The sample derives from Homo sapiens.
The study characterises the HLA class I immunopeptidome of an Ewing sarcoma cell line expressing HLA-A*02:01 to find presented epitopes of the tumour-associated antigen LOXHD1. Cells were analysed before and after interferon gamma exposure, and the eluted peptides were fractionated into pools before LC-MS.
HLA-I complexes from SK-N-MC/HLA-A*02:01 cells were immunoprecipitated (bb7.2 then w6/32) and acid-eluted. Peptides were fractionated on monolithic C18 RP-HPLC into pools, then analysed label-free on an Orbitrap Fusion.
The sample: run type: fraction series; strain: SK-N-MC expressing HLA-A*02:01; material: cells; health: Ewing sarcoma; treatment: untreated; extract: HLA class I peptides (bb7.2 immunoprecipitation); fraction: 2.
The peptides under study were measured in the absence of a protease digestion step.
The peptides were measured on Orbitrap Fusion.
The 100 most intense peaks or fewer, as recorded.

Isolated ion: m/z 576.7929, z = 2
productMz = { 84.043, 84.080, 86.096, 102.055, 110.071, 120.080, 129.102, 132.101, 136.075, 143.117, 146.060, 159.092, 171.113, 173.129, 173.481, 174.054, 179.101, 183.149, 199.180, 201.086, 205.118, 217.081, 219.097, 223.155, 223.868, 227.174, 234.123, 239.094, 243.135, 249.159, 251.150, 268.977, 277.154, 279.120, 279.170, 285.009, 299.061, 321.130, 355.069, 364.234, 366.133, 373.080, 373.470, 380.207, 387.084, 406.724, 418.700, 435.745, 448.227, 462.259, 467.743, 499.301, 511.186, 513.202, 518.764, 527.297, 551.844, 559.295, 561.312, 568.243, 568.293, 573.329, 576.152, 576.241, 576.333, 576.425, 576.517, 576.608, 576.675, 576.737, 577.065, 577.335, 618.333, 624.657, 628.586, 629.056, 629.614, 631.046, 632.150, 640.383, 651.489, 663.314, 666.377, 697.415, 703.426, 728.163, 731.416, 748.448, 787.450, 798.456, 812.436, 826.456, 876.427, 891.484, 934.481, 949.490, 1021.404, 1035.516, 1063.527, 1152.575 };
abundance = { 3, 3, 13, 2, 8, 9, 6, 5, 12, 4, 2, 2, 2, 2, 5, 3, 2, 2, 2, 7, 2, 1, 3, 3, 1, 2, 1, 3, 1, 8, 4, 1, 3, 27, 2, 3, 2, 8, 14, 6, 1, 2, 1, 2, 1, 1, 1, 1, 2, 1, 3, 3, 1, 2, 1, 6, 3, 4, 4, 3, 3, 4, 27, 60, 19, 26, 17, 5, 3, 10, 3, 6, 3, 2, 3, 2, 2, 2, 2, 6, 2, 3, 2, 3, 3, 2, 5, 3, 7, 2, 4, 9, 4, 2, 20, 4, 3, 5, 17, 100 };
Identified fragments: 84.043 [imm. E-H2O], 86.096 [imm. L/I], 102.055 [imm. E], 110.071 [imm. H], 120.080 [imm. F], 136.075 [imm. Y], 201.086 [y2-H2O], 219.097 [y2], 249.159 [a2], 277.154 [b2], 364.234 [LLH internal], 366.133 [y3], 467.743 [b7^2+], 499.301 [a4], 513.202 [y4], 527.297 [b4], 640.383 [b5], 787.450 [b6], 876.427 [y7], 934.481 [b7], 1063.527 [b8], 1152.575 [precursor]
Call: YLLHIFM(+15.99)EA
Posterior probability: 0.99
Chemical formula: C55H81N11O14S
Intensity explained: 38%
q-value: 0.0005
Residues the ladder does not order: Y1-L2, L3-H4